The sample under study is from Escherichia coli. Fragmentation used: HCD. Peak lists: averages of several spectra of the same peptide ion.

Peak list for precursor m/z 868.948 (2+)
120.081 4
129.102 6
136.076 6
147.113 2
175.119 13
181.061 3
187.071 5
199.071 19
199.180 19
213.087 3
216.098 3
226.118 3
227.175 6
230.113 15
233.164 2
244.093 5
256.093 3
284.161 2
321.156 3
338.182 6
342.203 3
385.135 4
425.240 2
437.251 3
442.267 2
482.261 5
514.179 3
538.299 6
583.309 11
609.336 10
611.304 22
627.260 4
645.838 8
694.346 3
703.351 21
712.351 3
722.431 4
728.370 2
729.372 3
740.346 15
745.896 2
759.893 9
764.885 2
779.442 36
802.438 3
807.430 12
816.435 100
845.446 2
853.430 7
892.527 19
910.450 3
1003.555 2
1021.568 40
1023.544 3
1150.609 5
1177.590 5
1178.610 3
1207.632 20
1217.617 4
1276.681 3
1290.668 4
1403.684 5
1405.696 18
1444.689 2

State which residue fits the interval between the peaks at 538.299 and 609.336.
Observed 71.037, residue mass 71.037, matched to alanine (A).

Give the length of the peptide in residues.
The peptide is 15 residues long.

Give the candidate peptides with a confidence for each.
LIDM[+57.0215]GEEIGLATVYR, 99%

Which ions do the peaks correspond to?
ion	m/z
immonium Y	136.076
y1	175.119
a2	199.180
b2	227.175
y2-NH3	321.156
y2	338.182
b3	342.203
y3	437.251
y4	538.299
y5	609.336
y7	779.442
y8	892.527
y9-H2O	1003.555
y9	1021.568
y10	1150.609
y11	1207.632

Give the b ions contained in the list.
b2 and b3.